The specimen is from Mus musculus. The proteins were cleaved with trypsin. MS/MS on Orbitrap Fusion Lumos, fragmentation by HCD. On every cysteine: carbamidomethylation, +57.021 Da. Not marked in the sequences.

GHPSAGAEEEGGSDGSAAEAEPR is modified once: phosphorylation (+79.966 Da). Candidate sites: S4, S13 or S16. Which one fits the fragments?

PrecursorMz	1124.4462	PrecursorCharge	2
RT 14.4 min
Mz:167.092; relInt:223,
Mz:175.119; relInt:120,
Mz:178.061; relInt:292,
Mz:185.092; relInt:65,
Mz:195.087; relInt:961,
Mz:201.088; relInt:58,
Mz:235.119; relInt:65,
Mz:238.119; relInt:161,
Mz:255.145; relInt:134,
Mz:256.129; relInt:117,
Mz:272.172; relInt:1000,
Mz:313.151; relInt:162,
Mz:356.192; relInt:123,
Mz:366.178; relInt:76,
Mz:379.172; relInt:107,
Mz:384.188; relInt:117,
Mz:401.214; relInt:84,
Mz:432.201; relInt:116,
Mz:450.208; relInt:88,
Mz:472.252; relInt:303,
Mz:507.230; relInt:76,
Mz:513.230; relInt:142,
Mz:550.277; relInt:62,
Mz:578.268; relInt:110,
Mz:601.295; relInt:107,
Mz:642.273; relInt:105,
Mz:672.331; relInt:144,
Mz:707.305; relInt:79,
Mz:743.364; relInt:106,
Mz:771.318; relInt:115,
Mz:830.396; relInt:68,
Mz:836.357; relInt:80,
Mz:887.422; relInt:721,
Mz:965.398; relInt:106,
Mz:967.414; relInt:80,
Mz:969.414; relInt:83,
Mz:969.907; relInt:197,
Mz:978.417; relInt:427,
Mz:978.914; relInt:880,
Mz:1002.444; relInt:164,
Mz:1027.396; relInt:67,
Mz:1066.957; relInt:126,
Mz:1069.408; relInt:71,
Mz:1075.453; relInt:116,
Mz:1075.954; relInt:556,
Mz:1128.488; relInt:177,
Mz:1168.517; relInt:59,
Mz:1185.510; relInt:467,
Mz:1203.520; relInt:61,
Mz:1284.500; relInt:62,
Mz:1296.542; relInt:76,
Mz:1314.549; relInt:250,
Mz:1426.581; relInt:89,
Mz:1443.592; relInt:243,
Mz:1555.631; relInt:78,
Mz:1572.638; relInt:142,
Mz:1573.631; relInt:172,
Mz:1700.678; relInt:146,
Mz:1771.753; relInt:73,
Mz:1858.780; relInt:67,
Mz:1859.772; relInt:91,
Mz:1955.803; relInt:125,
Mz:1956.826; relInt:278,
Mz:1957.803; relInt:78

The position is S13, as in GHPSAGAEEEGGS[Phospho]DGSAAEAEPR. S13 fits y8 at 830.396, y9 at 887.422 and y10 at 1002.444; the alternative, S16, fails to. The signal assigned to b4 at 379.172, b7 at 578.268 and b10 at 965.398 is compatible with S13 and not with S4.

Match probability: 99%
Annotated peaks: 167.092 -> a2, 175.119 -> y1, 185.092 -> PS internal, 195.087 -> b2, 201.088 -> AE internal, 235.119 -> HP internal, 238.119 -> PSA-H2O internal, 255.145 -> y2-NH3, 256.129 -> PSA internal, 272.172 -> y2, 313.151 -> PSAG internal, 379.172 -> b4, 384.188 -> y3-NH3, 401.214 -> y3, 432.201 -> b5-H2O, 450.208 -> b5, 472.252 -> y4, 507.230 -> b6, 513.230 -> PSAGAE internal, 578.268 -> b7, 601.295 -> y5, 672.331 -> y6, 707.305 -> b8, 743.364 -> y7, 830.396 -> y8, 836.357 -> b9, 887.422 -> y9, 965.398 -> b10, 978.417 -> y21-H3PO4++, 978.914 -> y21-H3PO4++ isotope, 1002.444 -> y10, 1027.396 -> y21++, 1075.453 -> precursor-H3PO4++, 1128.488 -> y12-H3PO4, 1185.510 -> y13-H3PO4, 1314.549 -> y14-H3PO4, 1443.592 -> y15-H3PO4, 1572.638 -> y16-H3PO4, 1573.631 -> y16-H3PO4 isotope, 1700.678 -> y18-H3PO4, 1771.753 -> y19-H3PO4, 1858.780 -> y20-H3PO4, 1859.772 -> y20-H3PO4 isotope, 1955.803 -> y21-H3PO4